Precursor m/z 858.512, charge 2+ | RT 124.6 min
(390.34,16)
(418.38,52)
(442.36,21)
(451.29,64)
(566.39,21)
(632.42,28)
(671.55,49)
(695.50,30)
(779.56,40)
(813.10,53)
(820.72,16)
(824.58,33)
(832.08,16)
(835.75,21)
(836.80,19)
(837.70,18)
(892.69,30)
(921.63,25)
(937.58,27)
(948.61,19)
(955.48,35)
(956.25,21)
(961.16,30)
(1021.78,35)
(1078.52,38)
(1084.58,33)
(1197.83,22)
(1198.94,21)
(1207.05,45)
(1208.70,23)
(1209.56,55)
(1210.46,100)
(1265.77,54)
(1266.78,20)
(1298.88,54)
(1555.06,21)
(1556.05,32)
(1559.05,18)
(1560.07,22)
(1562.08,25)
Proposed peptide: (tmtpro)-ITLFLEEDK(tmtpro) 99%
PTMs: a TMTpro tag on the N-terminus and a TMTpro tag on K9; Elemental formula: C67[13C]14H132N12[15N]4O23; Monoisotopic mass: 1715.0002 Da; Matched intensity: 45%; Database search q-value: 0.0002; Observed mass: 1715.009 Da
Annotation:
ion	m/z
a1	390.34
b1	418.38
y1	451.29
y2	566.39
b3	632.42
y3	695.50
b4	779.56
y4	824.58
b5	892.69
y5	937.58
b6	1021.78
y6	1084.58
y7	1197.83
y7 iso1	1198.94
b8	1265.77
b8 iso1	1266.78
y8	1298.88

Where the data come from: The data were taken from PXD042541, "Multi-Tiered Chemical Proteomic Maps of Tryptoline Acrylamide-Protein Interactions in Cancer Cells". Source organism: Homo sapiens. Recorded for this sample: strain: Ramos; material: cells. Digestion enzyme: trypsin. The fragments were produced by CID. The fragment scans are low resolution (about ±0.5 m/z).